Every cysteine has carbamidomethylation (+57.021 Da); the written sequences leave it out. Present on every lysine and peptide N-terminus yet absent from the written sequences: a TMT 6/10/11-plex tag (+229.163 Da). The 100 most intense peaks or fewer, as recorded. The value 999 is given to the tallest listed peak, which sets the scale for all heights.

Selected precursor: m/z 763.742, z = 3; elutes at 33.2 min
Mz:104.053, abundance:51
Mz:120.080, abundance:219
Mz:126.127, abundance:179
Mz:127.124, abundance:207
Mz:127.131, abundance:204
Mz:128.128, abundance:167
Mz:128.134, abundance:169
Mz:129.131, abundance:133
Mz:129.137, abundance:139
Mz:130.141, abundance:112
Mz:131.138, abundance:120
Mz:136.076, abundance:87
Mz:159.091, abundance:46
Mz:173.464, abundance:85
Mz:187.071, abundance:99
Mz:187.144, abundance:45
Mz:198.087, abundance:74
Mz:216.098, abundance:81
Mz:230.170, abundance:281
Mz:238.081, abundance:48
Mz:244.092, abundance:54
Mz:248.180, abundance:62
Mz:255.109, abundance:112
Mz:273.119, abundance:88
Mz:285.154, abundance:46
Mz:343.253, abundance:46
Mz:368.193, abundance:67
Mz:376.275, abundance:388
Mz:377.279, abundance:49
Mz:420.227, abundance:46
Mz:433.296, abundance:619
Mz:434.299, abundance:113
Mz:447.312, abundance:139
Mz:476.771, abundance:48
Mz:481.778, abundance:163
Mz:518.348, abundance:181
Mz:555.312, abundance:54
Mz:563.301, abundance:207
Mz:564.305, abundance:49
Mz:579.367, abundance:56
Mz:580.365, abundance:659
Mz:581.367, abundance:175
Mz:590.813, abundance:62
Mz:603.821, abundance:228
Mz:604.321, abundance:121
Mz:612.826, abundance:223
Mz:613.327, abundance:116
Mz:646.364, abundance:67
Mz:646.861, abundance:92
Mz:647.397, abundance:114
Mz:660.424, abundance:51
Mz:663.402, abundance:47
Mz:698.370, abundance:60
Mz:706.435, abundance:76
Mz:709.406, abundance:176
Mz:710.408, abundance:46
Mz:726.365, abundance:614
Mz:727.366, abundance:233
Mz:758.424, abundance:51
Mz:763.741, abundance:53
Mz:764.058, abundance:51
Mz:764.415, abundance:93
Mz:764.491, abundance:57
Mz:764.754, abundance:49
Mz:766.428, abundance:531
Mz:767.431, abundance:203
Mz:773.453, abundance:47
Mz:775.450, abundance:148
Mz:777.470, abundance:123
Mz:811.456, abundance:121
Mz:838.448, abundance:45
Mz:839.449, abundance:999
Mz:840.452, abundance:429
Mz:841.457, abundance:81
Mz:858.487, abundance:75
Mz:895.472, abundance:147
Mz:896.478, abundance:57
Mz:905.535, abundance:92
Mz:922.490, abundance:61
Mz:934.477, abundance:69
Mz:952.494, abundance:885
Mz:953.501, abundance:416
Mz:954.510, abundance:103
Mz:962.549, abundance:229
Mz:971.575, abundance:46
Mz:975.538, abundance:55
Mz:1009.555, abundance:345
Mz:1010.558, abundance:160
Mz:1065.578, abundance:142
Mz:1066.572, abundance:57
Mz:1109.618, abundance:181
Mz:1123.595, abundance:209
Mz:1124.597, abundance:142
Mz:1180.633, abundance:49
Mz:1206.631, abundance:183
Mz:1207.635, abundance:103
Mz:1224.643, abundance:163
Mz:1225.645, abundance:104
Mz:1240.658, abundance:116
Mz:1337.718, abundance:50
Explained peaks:
m/z 376.275: y1
m/z 433.296: y2
m/z 580.365: y3
m/z 709.406: y4
m/z 766.428: y5
m/z 895.472: y6
m/z 952.494: y7
m/z 1065.578: y8
m/z 563.301: b3
m/z 726.365: b4
m/z 839.449: b5
m/z 1009.555: b7
m/z 1123.595: b8
m/z 1224.643: b9
m/z 1337.718: b10
m/z 934.477: y7-H2O
m/z 1206.631: b9-H2O
m/z 698.370: a4
m/z 811.456: a5
m/z 763.741: precursor(3+)
m/z 187.071: int. GE
m/z 198.087: int. NT-H2O
m/z 216.098: int. NT
m/z 244.092: int. GEG
m/z 255.109: int. GNT-H2O
m/z 273.119: int. GNT
m/z 285.154: int. LGN
m/z 120.080: F immonium
m/z 136.076: Y immonium
m/z 230.170: cleaved tag
m/z 126.127: reporter ion
m/z 127.124: reporter ion
m/z 127.131: reporter ion
m/z 128.128: reporter ion
m/z 128.134: reporter ion
m/z 129.131: reporter ion
m/z 129.137: reporter ion
m/z 130.141: reporter ion
m/z 131.138: reporter ion
m/z 377.279: y1 isotope
m/z 434.299: y2 isotope
m/z 564.305: b3 isotope
m/z 581.367: y3 isotope
m/z 710.408: y4 isotope
m/z 727.366: b4 isotope
m/z 767.431: y5 isotope
m/z 840.452: b5 isotope
m/z 841.457: b5 2nd isotope
m/z 896.478: y6 isotope
m/z 953.501: y7 isotope
m/z 954.510: y7 2nd isotope
m/z 1010.558: b7 isotope
m/z 1124.597: b8 isotope
m/z 1207.635: b9-H2O isotope
m/z 1225.645: b9 isotope
Shortlist: {"FGEYILGNTIGEGEFGK": "99%"}
PTMs: only the fixed ones
Chemical formula: C100[13C]8H163N21[15N]2O31
Explained intensity: 75%
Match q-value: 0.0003
Species: Chaetomium thermophilum
Neutral mass: 2288.204 Da
Residues whose order the peaks leave open: F1-E3, L6-G7

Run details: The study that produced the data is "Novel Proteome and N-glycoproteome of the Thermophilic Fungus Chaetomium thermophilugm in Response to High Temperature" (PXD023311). The biological source of the sample is Thermochaetoides thermophila. Conditions of this sample: strain: CGMCC 3.17990; material: mycelium; medium: CCM medium; time: 3 days growth; temperature: 30, 50 and 55 °C mixed in one TMT set; fraction: 4. The digesting enzyme was trypsin. Precursors were fragmented using HCD; instrument: Q Exactive Plus.